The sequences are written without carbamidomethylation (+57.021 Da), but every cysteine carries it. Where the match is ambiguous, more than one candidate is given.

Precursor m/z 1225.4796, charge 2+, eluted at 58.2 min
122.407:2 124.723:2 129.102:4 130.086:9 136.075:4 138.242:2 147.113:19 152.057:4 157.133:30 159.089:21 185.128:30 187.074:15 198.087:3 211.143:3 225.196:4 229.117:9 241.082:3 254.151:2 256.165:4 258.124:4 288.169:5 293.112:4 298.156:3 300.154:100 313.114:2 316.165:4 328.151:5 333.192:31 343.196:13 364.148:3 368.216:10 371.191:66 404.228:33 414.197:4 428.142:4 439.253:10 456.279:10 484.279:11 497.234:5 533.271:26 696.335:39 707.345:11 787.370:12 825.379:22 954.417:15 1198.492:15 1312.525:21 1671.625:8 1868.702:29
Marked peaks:
mz,ion
147.113,y1 +K
333.192,y2 +W
404.228,y3 +A
533.271,y4 +E
696.335,y5 +Y
825.379,y6 +E
954.417,y7 +E
1198.492,y9 +DE
1312.525,y10 +N
1671.625,y13 +DDE
185.128,b2 +AL
300.154,b3 +D
371.191,b4 +A
484.279,b5 +L
129.102,y1-H2O
130.086,y1-NH3
316.165,y2-NH3
1868.702,y15-H3PO4
157.133,a2
343.196,a4
456.279,a5
229.117,int(LD)
258.124,int(AW)
293.112,int(EY)
364.148,int(YEA)
414.197,int(DALN)
136.075,imm. Y
159.089,imm. W
Proposed peptide: ALDALNT(ph)DDENDEEEYEAWK
Posterior probability: 0.99
Calculated monoisotopic mass: 2448.9482 Da
Mass error: -1.5 ppm
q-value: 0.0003
Neutral mass: 2448.945 Da

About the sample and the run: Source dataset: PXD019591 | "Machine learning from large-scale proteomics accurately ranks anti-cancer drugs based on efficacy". Sample: Homo sapiens. Sample details: material: cancer cell line. Digest: trypsin. Instrument of acquisition: Q Exactive Plus.